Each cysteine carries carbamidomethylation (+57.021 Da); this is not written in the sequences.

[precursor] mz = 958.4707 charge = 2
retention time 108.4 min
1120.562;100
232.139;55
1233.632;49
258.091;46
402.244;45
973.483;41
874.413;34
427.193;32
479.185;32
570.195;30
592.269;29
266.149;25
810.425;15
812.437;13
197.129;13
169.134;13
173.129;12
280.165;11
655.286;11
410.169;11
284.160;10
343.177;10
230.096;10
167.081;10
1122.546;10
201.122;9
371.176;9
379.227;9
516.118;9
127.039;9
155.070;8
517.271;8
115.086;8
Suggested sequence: (pyro)-QNSPCIIFVDEIDAVGR [fairly confident]
Modifications: cyclisation to pyroglutamate on the N-terminus
Monoisotopic mass: 1914.9146 Da
Precursor mass error: +6.4 ppm
Explained intensity: 60%
Bonds covered: 9 of 16
Fragment annotation: 230.096 (PC-CO internal); 232.139 (y2+); 258.091 (PC internal); 371.176 (PCI internal); 402.244 (y4+); 410.169 (b4+); 517.271 (y5+); 570.195 (b5+); 874.413 (y8+); 973.483 (y9+); 1120.562 (y10+); 1233.632 (y11+)

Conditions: FLAG immunoprecipitation from cell lysates; reduction with TCEP, alkylation with iodoacetamide, trypsin digestion 16 h at 37 °C, C18 cleanup; LC-MS/MS on Orbitrap, Proteome Discoverer results. Conditions of this sample: organism: Mycobacterium smegmatis; material: cell lysate immunoprecipitate; treatment: anti-FLAG pull-down; time: 12 h growth. The proteins underwent trypsin digestion. Instrument and fragmentation method: orbitrap, HCD.